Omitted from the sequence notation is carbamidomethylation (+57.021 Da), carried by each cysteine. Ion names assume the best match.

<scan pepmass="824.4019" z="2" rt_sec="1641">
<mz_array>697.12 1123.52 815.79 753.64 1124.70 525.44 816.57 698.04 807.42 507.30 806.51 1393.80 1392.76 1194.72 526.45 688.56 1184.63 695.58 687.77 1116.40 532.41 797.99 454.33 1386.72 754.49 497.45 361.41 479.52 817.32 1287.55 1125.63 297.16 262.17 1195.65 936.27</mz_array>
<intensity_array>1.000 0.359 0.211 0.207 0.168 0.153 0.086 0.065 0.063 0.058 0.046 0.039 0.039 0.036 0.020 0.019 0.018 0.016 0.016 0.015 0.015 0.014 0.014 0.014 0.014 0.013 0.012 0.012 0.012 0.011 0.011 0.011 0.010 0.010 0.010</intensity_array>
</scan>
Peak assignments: 697.12 y13++; 1123.52 y10+; 815.79 precursor-H2O++; 753.64 y14++; 1124.70 y10+ M+1; 525.44 b6+; 807.42 y7-NH3+; 507.30 b6-H2O+; 1393.80 y13+ M+1; 1392.76 y13+; 1194.72 y11+; 526.45 b6+ M+1; 532.41 y5+; 454.33 b5+; 1386.72 b14+; 1195.65 y11+ M+1
Putative peptide: AALPTAPSDEYGNVSR, 0.99
Modifications: none; Calculated mass: 1646.7900 Da; Backbone bonds with an ion: 6 of 15; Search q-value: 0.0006; Measured neutral mass: 1646.789 Da; Order not fixed by the main ion series: P4-T5, P7-Y11, G12-V14, S15-R16

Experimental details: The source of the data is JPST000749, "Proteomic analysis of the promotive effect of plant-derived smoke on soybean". Sample details: organism: Glycine max (soybean). Proteolysis was carried out with trypsin. Measurements were performed with LTQ Orbitrap as the instrument. Fragments were measured at unit resolution, so match them within 0.5 m/z.